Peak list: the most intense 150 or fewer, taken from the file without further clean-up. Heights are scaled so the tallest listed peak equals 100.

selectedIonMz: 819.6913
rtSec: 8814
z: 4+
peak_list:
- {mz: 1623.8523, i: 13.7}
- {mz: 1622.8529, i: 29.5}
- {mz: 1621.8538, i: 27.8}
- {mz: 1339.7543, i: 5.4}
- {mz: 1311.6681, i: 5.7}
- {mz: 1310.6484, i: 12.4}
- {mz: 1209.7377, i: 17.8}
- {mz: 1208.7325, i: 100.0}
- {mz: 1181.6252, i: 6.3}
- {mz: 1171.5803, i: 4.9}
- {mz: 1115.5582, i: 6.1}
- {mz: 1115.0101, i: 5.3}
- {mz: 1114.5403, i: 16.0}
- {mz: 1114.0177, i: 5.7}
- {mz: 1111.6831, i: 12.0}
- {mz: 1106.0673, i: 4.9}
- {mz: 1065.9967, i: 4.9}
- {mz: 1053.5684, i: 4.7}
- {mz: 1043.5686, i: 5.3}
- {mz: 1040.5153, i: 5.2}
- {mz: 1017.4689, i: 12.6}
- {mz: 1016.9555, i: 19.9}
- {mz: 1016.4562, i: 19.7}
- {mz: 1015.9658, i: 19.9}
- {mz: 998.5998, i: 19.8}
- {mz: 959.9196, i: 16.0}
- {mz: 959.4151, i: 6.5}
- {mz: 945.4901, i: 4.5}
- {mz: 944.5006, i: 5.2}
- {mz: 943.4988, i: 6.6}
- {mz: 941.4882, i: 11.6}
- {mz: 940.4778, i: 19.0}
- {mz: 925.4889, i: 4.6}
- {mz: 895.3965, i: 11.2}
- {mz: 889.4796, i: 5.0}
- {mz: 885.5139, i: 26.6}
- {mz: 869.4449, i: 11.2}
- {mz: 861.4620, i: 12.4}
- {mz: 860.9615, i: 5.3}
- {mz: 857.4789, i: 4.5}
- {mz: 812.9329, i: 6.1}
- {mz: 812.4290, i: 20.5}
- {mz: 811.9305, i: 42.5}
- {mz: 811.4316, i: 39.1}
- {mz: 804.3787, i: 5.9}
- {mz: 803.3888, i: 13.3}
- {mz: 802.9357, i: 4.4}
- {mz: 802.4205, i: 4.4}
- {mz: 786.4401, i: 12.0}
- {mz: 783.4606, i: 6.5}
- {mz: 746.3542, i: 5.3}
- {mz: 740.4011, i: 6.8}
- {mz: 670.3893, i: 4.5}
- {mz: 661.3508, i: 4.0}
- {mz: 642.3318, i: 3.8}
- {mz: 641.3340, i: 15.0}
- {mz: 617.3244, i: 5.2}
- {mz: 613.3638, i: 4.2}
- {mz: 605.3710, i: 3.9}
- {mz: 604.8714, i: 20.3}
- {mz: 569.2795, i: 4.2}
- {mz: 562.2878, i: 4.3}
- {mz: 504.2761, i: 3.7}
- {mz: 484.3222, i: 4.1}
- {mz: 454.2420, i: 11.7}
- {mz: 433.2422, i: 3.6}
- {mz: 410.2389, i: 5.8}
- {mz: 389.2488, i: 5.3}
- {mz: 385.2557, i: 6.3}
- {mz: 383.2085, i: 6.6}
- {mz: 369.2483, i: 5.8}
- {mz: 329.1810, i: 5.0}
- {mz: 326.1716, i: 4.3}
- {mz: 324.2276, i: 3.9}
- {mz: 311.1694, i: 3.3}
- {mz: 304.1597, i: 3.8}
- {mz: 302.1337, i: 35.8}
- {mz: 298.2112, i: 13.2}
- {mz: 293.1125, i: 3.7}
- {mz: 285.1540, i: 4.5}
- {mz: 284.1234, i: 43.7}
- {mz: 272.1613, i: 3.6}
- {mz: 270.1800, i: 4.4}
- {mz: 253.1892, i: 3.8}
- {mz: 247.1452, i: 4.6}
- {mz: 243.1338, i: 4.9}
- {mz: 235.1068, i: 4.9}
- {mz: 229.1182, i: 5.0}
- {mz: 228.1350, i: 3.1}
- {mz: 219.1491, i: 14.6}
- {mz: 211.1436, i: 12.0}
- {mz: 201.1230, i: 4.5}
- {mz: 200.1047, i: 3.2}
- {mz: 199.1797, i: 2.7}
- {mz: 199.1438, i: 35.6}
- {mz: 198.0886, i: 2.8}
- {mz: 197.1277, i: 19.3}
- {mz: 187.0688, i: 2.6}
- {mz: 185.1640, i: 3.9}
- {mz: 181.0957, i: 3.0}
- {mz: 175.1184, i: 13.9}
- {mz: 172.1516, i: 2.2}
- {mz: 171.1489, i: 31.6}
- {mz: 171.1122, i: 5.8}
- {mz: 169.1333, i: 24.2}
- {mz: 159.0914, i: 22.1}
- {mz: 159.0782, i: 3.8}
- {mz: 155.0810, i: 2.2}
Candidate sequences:
1. VVVAYEPVWAIGTGLVPTLEQIAEVHDTLR - strong
PTMs: none | Molecular formula: C151H239N37O44 | Calculated mass: 3274.7602 Da | Error: -7.3 ppm | Share of listed intensity explained: 38% | Cleavages seen: 16 of 29 | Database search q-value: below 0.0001 | Protein: Triosephosphate isomerase (tpiA, Q5LQ75) | Organism: Ruegeria pomeroyi | Order not shown by the fragments: Y5-E6, P7-V8, W9-L15, P17-E20, T28-L29
Peaks accounted for: y1 (175.1184), y3 (389.2488), y4 (504.2761), y5 (641.3340), y6 (740.4011), y7 (869.4449), y8 (940.4778), y9 (1053.5684), y10 (1181.6252), y14 (1621.8538), y14^2 (811.4316), y15^2 (860.9615), b2 (199.1438), b3 (298.2112), b4 (369.2483), b6 (661.3508), b8 (857.4789), y14-18^2 (802.4205), a2 (171.1489), int VVA (270.1800), int IGT (272.1613), int EPV (326.1716), int IGTG (329.1810), int PVW (383.2085), int VVAY (433.2422), int PVWA (454.2420), immonium W (159.0914), a2+i (172.1516), y5+i (642.3318), y14^2+i (811.9305), y14^2+2i (812.4290), y14^2+3i (812.9329), y8+i (941.4882), y14+i (1622.8529), y14+2i (1623.8523)

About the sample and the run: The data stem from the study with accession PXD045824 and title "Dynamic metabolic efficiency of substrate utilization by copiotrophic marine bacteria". The study's record names Alteromonas macleodii and Ruegeria pomeroyi DSS-3. Recorded for this sample: strain: DSS-3; material: cells; medium: acetate. Protease used: trypsin. Acquired on Orbitrap Fusion.